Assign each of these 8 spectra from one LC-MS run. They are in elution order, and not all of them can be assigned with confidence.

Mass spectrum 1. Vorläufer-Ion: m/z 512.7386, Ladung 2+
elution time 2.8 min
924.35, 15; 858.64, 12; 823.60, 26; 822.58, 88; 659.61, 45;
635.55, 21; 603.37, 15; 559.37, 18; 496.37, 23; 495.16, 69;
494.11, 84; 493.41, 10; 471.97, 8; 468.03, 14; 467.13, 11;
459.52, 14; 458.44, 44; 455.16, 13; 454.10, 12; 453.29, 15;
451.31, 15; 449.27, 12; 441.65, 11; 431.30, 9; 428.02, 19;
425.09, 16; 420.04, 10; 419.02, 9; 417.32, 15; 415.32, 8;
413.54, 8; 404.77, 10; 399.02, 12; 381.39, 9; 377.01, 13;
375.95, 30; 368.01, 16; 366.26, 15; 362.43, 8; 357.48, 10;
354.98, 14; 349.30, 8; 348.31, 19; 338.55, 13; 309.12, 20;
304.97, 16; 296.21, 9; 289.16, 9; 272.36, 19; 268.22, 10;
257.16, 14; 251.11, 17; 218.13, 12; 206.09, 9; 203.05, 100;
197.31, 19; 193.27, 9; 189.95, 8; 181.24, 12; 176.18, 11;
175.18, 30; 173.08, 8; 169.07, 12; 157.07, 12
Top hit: TTYSNPADR 60%
What each peak is:
458.44,y4
659.61,y6 +SN
822.58,y7 +Y
203.05,b2 +TT
366.26,b3 +Y
453.29,b4 +S
348.31,b3-18
175.18,y1 or a2
459.52,y4+i
823.60,y7+i

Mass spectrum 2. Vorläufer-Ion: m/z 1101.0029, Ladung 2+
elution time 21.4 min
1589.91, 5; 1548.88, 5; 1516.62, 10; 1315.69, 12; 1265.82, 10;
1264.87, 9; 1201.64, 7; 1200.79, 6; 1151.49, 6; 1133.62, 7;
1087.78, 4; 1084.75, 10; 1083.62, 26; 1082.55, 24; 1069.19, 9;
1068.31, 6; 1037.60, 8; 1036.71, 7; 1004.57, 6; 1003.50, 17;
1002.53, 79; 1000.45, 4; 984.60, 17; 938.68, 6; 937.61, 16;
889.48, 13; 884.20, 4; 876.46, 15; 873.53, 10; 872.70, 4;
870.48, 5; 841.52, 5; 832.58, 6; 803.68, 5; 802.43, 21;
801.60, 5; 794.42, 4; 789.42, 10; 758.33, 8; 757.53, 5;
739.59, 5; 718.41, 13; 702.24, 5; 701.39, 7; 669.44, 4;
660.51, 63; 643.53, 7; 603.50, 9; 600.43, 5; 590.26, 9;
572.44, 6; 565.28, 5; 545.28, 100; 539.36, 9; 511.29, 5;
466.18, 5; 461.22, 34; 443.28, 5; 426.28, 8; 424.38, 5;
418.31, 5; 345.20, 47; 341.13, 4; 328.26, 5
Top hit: TLVSM[Oxidation]HHDLM[Oxidation]QSAQEGQEK 99%
What each peak is:
461.22,y4
590.26,y5 +E
718.41,y6 +Q
789.42,y7 +A
876.46,y8 +S
1151.49,y10 +M[Oxidation]Q
1264.87,y11 +L
1516.62,y13 +HD
937.61,b8
443.28,y4-18
572.44,y5-18
701.39,y6-17
1133.62,y10-18
794.42,a7
938.68,b8+i

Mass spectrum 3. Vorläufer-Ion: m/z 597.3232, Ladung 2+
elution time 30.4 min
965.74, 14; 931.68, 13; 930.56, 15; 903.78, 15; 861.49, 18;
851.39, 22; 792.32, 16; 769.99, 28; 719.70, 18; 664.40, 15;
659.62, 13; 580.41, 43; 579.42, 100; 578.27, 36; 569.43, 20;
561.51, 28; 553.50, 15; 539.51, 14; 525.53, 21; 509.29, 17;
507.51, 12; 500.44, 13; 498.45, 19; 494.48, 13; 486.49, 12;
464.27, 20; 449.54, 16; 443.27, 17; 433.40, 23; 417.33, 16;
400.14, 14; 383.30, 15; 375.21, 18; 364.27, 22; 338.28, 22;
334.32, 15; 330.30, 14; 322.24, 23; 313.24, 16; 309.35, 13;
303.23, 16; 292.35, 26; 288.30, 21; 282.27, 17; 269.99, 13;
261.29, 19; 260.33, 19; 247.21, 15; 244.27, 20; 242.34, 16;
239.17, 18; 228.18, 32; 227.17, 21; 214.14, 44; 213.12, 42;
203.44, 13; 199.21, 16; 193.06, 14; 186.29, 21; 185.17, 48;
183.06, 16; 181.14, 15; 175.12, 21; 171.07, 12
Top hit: none found

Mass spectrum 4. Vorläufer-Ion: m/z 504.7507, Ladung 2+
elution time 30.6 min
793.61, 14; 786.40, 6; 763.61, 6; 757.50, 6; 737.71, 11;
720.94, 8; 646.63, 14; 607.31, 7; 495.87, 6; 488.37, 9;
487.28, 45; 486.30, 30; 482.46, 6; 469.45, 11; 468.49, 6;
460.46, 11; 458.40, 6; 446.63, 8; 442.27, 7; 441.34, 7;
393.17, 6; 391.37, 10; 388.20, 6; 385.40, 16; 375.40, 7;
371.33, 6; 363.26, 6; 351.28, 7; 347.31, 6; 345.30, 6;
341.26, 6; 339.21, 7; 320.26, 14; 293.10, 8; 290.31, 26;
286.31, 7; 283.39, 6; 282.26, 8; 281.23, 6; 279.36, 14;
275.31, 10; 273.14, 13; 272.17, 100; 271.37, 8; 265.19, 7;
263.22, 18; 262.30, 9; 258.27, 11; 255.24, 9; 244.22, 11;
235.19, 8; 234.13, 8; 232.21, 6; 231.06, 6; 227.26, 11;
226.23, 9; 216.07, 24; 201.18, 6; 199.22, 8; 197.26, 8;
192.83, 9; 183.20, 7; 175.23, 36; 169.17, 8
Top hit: TNM[Oxidation]FNIPR 55%
What each peak is:
175.23,y1 +R
272.17,y2 +P
385.40,y3 +I
646.63,y5 +FN
793.61,y6 +M[Oxidation]
216.07,b2 +TN
363.26,b3 +M[Oxidation]
255.24,y2-17
199.22,b2-17
345.30,b3-18
607.31,b5-17

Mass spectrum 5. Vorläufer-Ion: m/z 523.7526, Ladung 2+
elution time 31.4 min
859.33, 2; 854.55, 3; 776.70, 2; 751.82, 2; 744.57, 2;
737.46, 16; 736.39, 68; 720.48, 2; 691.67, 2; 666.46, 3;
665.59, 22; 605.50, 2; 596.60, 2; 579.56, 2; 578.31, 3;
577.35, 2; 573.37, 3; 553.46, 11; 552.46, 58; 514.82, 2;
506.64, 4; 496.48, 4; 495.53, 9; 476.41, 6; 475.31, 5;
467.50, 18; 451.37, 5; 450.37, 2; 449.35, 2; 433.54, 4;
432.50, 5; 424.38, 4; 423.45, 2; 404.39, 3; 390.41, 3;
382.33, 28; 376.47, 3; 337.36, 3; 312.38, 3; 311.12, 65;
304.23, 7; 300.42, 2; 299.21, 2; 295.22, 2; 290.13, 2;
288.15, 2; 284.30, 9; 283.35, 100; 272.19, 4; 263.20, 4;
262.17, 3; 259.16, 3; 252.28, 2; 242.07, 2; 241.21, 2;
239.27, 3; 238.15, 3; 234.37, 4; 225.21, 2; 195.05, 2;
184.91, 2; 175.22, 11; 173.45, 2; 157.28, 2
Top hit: [Gln->pyro-Glu]-QKAATMEER 30%
What each peak is:
175.22,y1 +R
304.23,y2 +E
736.39,y6
404.39,y7^2 +A
311.12,b3 +[Gln->pyro-Glu]-QKA
382.33,b4 +A
854.55,b8-18
283.35,a3
737.46,y6+i

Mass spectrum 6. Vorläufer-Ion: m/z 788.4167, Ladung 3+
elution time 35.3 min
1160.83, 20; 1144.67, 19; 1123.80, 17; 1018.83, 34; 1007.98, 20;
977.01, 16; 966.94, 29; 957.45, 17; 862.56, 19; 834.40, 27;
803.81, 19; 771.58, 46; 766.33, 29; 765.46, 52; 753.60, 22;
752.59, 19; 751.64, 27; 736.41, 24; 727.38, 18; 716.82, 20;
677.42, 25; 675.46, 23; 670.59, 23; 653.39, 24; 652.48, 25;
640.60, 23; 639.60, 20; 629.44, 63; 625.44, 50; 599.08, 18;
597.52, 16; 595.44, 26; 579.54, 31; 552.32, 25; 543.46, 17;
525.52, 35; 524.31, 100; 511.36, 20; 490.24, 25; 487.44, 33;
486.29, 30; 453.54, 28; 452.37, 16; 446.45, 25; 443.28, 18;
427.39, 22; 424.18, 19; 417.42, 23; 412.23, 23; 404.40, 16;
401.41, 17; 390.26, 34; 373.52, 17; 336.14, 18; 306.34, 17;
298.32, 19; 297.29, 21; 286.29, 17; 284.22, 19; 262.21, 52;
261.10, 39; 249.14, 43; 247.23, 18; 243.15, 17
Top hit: no confident match

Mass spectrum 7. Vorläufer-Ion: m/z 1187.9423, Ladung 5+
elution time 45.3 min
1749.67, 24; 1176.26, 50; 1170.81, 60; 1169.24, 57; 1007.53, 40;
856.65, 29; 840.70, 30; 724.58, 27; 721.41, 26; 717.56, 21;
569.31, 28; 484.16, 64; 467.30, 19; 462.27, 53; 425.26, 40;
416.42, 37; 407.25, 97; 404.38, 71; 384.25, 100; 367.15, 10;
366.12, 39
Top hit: unidentified

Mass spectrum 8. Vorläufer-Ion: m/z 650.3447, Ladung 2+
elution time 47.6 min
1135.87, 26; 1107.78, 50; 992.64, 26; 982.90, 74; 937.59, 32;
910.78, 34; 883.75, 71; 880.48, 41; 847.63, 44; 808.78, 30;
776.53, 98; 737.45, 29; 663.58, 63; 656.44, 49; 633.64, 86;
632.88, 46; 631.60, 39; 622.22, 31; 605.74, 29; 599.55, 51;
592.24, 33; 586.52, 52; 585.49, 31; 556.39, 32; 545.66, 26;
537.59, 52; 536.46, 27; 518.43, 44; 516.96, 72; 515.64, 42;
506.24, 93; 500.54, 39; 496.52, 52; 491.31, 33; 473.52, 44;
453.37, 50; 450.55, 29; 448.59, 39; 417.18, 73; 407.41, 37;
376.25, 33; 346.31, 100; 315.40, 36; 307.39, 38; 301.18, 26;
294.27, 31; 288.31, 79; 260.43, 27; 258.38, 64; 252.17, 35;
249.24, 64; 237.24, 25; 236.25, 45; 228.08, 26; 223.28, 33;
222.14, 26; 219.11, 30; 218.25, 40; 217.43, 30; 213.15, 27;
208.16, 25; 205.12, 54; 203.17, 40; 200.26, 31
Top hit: FGFTALM[Oxidation]VAAQK 35%
What each peak is:
346.31,y3 +AQK
417.18,y4 +A
663.58,y6 +M[Oxidation]V
776.53,y7 +L
847.63,y8 +A
205.12,b2 +FG
453.37,b4 +FT
883.75,b8
1135.87,b11-18 or y11-17

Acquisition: Sample: Mus musculus. Digested with trypsin. Fragmentation was carried out by CID, with LTQ Orbitrap Elite as the instrument. Fragment masses are of low resolution, good to about 0.5 m/z.